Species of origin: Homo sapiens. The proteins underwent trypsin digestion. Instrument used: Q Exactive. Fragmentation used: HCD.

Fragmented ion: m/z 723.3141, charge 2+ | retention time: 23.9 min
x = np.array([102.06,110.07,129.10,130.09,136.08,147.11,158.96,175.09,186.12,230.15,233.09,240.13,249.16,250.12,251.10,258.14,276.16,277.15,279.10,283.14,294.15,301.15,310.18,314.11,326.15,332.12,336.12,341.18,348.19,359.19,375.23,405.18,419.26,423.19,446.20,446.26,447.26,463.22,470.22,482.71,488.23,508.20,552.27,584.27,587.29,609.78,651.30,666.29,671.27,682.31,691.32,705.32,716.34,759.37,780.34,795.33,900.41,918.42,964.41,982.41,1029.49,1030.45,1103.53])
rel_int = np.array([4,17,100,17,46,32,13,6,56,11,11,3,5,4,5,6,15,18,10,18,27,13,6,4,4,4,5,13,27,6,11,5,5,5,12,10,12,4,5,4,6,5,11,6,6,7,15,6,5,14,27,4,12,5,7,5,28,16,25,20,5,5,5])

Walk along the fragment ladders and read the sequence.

In neutral form, the 2+ precursor at m/z 723.3141 has a mass of 1444.614 Da.

Stepping through the y ions from the C-terminus, beginning from water plus a proton (19.018):
y1 147.11: +128.09 = K
y2 294.15: +147.04 = M(+15.99)
y3 423.19: +129.04 = E
y5 651.30: +228.11 = perhaps D + L/I, or E + V, or M + P (order unknown)
y6 780.34: +129.04 = E
y? 982.41: +202.07 = perhaps A + M, or D + S (order unknown)
Final y -> MH+: 463.21 = a gap that this step does not resolve

b series (read from the N-terminus; start 1.007, a proton):
b2 279.10: +278.09 = perhaps D + Y, or F + M, or M + M(+15.99) (order unknown)
b3 336.12: +57.02 = G
b? 666.29: +330.17 = a gap that this step does not resolve
b? 795.33: +129.04 = E

The complement of y 982.41 lies 128.10 from b 336.12: K

What the steps support is (278.09 Da)GK(202.07 Da)E(228.11 Da)EM[+15.9949]K; they leave the rest open.

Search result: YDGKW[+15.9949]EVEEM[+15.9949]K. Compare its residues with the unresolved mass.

The gap of 278.09 is YD, calculated 278.090.
The gap of 202.07 is W[+15.9949], calculated 202.074.
The gap of 228.11 is VE, calculated 228.111.
Peptide mass: 1444.618 Da (calculated).

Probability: 0.90
Peaks accounted for: 147.11 [y_1], 294.15 [y_2], 423.19 [y_3], 651.30 [y_5], 780.34 [y_6], 982.41 [y_7], 584.27 [y_9 2+], 279.10 [b_2], 336.12 [b_3], 666.29 [b_5], 795.33 [b_6], 129.10 [y_1-H2O], 130.09 [y_1-NH3], 230.15 [y_2-CH4SO], 359.19 [y_3-CH4SO], 405.18 [y_3-H2O], 488.23 [y_4-CH4SO], 716.34 [y_6-CH4SO], 918.42 [y_7-CH4SO], 964.41 [y_7-H2O], 482.71 [y_7-H2O 2+], 1103.53 [y_9-CH4SO], 552.27 [y_9-CH4SO 2+], 446.20 [b_4-H2O], 251.10 [a_2], 691.32 [p-CH4SO 2+], 301.15 [int. DGK], 102.06 [imm. E], 136.08 [imm. Y]